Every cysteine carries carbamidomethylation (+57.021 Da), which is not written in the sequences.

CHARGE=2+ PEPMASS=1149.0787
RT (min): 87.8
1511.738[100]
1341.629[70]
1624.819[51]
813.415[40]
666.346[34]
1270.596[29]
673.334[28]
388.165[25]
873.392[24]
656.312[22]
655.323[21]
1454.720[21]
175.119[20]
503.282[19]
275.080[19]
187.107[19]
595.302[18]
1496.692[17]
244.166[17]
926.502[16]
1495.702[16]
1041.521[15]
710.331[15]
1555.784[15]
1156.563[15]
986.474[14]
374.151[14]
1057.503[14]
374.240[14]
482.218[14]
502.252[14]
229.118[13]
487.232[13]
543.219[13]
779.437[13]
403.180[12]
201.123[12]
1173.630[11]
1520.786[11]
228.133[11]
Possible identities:
- SVVCNLLGLANDDIFYENLK, probability 99%
Elemental formula: C102H161N25O33S | Calculated monoisotopic mass: 2296.1409 Da | Precursor error: +0.8 ppm | Matched intensity: 72% | Backbone bonds with an ion: 13 of 19 | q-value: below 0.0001 | Observed mass: 2296.143 Da
Marked peaks: 187.107 = b2+, 201.123 = internal DI-CO, 228.133 = internal NL, 229.118 = internal DI, 275.080 = internal CN, 374.151 = internal VCN, 374.240 = y3+, 388.165 = internal CNL, 487.232 = internal VCNL, 503.282 = y4+, 543.219 = b5-NH3+, 655.323 = b6-H2O+, 656.312 = b6-NH3+, 666.346 = y5+, 673.334 = b6+, 813.415 = y6+, 926.502 = y7+, 1041.521 = y8+, 1156.563 = y9+, 1270.596 = y10+, 1341.629 = y11+, 1454.720 = y12+, 1511.738 = y13+, 1624.819 = y14+

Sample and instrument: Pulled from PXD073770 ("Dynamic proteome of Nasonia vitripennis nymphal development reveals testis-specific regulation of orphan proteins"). Source species: Nasonia vitripennis. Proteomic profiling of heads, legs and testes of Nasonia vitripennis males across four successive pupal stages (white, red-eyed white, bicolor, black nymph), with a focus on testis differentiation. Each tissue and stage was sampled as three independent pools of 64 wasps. Protein digestion was performed with trypsin. Instrument of acquisition: Q Exactive HF.